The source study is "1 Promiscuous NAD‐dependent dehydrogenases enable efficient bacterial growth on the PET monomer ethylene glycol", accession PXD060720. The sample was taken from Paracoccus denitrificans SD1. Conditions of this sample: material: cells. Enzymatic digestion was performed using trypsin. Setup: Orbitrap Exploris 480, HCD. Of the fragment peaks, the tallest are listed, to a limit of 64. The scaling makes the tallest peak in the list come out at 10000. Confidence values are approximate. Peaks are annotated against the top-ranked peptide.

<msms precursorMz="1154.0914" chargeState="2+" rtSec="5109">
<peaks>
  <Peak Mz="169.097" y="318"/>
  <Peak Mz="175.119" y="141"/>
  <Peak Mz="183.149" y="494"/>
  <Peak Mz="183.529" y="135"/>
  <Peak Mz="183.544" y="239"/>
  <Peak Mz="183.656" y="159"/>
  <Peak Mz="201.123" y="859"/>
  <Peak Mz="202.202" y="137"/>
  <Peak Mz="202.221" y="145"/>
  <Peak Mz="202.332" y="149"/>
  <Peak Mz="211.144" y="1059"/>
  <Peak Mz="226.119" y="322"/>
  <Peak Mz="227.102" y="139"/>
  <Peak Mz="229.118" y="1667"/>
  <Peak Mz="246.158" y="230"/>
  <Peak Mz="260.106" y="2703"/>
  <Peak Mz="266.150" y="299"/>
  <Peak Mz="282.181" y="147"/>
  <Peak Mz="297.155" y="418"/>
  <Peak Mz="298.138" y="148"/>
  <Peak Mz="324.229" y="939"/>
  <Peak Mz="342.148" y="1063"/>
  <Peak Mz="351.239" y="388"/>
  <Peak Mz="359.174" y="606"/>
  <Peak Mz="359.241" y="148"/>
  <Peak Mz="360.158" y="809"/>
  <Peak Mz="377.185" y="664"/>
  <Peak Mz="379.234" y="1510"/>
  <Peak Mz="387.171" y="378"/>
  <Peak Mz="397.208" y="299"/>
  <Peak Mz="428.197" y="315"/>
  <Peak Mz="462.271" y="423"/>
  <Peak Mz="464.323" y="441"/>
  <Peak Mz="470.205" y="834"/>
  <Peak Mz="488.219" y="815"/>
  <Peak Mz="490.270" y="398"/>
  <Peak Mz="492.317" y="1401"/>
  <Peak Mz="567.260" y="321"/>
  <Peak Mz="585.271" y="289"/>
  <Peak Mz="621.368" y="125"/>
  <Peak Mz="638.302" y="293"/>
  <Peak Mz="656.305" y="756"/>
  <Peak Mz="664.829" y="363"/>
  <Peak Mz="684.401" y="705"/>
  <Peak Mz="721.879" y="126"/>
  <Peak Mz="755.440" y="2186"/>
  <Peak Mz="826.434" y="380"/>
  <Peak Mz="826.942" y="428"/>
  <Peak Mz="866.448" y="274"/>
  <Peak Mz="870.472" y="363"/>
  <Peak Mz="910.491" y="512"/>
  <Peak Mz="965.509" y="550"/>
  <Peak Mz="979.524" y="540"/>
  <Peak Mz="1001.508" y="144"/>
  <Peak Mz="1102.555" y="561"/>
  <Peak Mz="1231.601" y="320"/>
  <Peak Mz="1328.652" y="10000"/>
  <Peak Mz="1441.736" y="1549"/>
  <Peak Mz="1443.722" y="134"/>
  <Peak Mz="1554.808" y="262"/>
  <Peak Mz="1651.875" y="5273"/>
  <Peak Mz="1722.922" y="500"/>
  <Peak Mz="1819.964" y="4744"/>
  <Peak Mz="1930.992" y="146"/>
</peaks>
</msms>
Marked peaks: 175.119 is y1; 246.158 is y2; 359.241 is y3; 684.401 is y6; 755.440 is y7; 870.472 is y8; 1001.508 is y9; 1102.555 is y10; 1231.601 is y11; 1328.652 is y12; 664.829 is y12++; 1441.736 is y13; 1554.808 is y14; 1651.875 is y15; 826.434 is y15++; 1722.922 is y16; 1819.964 is y17; 910.491 is y17++; 229.118 is b2; 360.158 is b3; 488.219 is b4; 585.271 is b5; 656.305 is b6; 866.448 is b8; 979.524 is b9; 1930.992 is y18-NH3; 965.509 is y18-H2O++; 342.148 is b3-H2O; 470.205 is b4-H2O; 567.260 is b5-H2O; 638.302 is b6-H2O; 201.123 is a2; 169.097 is int PA; 183.149 is int PI-CO; 211.144 is int PI; 226.119 is int QP; 227.102 is int PE; 260.106 is int MQ; 266.150 is int PAP; 282.181 is int API; 297.155 is int QPA; 298.138 is int APE; 324.229 is int PII; 359.174 is int VMQ; 379.234 is int PAPI; 397.208 is int APEV; 428.197 is int MQPA; 492.317 is int PAPII; 826.942 is y15++ iso1
Top hit: EVMQPAPIIPETMDAPEVIAR
Match probability: 99%
Mods: none
Chemical formula: C101H167N25O32S2
Bonds covered: 17 of 20
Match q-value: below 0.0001
Residues the ladder does not order: E1-V2, P16-V18